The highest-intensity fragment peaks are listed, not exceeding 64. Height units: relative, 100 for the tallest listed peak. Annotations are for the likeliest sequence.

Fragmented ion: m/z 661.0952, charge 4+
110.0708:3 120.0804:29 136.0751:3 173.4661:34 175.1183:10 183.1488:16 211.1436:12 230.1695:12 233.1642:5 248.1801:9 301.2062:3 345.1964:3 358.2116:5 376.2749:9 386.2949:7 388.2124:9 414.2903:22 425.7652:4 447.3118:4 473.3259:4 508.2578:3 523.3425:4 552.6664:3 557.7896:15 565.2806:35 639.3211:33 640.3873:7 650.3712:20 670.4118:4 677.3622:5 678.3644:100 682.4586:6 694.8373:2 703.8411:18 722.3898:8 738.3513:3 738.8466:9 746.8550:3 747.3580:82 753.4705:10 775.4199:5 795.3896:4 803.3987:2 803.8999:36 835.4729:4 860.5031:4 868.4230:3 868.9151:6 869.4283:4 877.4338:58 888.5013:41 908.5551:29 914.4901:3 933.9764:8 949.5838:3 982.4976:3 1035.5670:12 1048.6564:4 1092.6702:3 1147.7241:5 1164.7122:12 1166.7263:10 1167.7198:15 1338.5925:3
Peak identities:
y1 +R	175.12
y7++	557.79
y8++ +Y	639.32
y9++ +E	703.84
y10++ +S	747.36
y11++ +L	803.90
y12++ +F	877.43
y13++ +I	933.98
y14++ +P	982.50
b1 +(+229.16)-D	345.20
b2 +Y	508.26
b3 +G	565.28
b4 +I	678.36
b5 +P	775.42
b6 +I	888.50
b7 +F	1035.57
y9-H2O++	694.84
y10-H2O++	738.35
y10-NH3++	738.85
y11-NH3++	795.39
y12-H2O++	868.42
y12-NH3++	868.92
a4	650.37
a6	860.50
int(IP-CO)	183.15
int(IP)	211.14
int(PIF)	358.21
imm(H)	110.07
imm(F)	120.08
imm(Y)	136.08
tag ion	230.17
Call: (+229.16)-DYGIPIFLSEYGC(+57.02)NHNK(+229.16)R
Conf.: 99%
Precursor mass error: -0.3 ppm
Backbone bonds with an ion: 12 of 17
From protein: 1,3-beta-glucanosyltransferase (CTHT_0035460, G0S6S8)
Protein positions: 255-272
Taxon: Chaetomium thermophilum
Precursor neutral mass: 2640.352 Da
Residues whose order the peaks leave open: G12-K17

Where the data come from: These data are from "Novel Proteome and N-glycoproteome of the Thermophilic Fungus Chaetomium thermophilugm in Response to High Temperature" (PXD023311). Sample origin: Thermochaetoides thermophila. Proteolysis was carried out with trypsin. For these measurements the instrument was Q Exactive Plus and fragmentation was done by HCD.